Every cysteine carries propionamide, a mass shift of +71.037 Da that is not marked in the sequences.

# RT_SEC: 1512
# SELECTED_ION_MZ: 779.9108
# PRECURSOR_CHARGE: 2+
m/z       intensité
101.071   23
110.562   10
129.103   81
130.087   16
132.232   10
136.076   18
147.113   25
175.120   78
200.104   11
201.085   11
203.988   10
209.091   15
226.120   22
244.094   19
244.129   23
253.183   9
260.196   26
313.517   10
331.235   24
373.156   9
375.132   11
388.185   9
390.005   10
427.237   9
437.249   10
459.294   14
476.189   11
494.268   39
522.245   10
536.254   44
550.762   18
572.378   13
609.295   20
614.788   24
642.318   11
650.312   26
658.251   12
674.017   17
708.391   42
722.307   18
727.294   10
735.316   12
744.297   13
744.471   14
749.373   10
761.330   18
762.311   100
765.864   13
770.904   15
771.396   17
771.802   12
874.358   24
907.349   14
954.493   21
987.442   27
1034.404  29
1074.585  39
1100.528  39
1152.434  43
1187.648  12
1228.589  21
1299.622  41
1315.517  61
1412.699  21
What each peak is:
imm Q	101.071
y1-H2O	129.103
y1-NH3	130.087
y1	147.113
a3	244.129
y2	260.196
y3	331.235
y4	459.294
b10++	550.762
y5	572.378
b11++	614.788
b12++	650.312
prec-H2O++	770.904
prec-NH3++	771.396
b8	874.358
b9	987.442
b10	1100.528
b11	1228.589
b12	1299.622
b13	1412.699
Top candidate: AAEESRDDIIQALK
Posterior probability: 90%
Also possible: none
Modifications: none
Chemical formula: C65H111N19O25
Theoretical neutral mass: 1557.7999 Da
Mass error: +4.6 ppm
Bonds covered: 6 of 13
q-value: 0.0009
Source protein: Cell division protein FtsZ (ftsZ, A0A1M6CE60)
Location: 81-94
Neutral mass: 1557.807 Da

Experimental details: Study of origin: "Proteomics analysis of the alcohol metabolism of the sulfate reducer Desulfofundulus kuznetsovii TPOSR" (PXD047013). The biological source of the sample is Desulfofundulus sp. TPOSR. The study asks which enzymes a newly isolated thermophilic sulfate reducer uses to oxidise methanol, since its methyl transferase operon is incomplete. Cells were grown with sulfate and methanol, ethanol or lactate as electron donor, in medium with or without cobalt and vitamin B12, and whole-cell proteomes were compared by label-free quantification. Recorded for this sample: strain: TPOSR (DSM 110707); genome: GCF_011393055.1; material: cells; treatment: lactate (20 mM) as electron donor; time: mid-exponential phase. Peptides were generated by digestion with trypsin. Mass spectrometer Orbitrap Exploris 480, fragmentation HCD.